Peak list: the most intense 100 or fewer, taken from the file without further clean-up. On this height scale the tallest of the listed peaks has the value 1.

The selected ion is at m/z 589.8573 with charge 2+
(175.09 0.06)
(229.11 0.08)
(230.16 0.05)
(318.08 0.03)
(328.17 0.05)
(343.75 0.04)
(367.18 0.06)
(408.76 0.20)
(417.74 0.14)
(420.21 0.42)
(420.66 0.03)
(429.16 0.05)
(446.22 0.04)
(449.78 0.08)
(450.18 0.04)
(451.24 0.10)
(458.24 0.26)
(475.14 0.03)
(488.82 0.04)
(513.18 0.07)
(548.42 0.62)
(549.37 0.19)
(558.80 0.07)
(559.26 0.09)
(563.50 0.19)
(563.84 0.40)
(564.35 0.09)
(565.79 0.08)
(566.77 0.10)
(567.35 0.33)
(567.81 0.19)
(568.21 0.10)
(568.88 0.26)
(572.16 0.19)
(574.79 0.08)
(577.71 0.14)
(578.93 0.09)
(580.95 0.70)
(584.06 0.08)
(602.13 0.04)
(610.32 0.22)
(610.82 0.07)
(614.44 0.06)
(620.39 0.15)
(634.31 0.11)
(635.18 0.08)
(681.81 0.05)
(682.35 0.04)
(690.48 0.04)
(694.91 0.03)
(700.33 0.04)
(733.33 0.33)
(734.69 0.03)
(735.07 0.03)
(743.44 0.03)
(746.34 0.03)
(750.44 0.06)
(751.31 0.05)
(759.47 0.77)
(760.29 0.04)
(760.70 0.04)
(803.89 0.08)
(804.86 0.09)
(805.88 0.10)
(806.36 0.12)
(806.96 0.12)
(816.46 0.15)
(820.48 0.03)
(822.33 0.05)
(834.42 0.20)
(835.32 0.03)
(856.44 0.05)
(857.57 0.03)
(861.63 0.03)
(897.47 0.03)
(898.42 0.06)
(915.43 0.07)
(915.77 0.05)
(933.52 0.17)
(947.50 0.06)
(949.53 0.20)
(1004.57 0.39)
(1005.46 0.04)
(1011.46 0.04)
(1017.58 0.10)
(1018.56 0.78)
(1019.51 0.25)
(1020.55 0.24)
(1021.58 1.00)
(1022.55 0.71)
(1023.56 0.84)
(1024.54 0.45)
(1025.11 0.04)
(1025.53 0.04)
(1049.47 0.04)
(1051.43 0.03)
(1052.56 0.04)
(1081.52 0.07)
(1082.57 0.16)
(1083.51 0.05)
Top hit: [TMTpro]-DSLLTVAR [near certain]
Theoretical neutral mass: 1177.6991 Da; Explained intensity: 24%; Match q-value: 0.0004; Residues the ladder does not order: S2-L3
Identified fragments:
ion	m/z
y1	175.09
y4	446.22
y5	559.26
y7	759.47
b1	420.21
b3	620.39
b4	733.33
b5	834.42
b6	933.52
b7	1004.57
y2-NH3	229.11
b5-H2O	816.46
b6-H2O	915.43
p-H2O++	580.95
y7 iso1	760.29
b5 iso1	835.32
b7 iso1	1005.46

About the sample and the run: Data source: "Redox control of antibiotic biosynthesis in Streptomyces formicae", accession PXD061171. Sample source (organism): Streptomyces formicae. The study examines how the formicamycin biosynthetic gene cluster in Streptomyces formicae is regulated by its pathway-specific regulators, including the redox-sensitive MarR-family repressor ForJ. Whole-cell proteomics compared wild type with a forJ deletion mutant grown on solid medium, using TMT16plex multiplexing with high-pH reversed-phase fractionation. Conditions of this sample: material: whole-cell biomass; medium: SFM agar; time: 5 days growth. The proteins were cleaved with trypsin. The instrument in this experiment was Orbitrap Eclipse; ions were fragmented by CID. The fragment scans are low resolution (about ±0.5 m/z).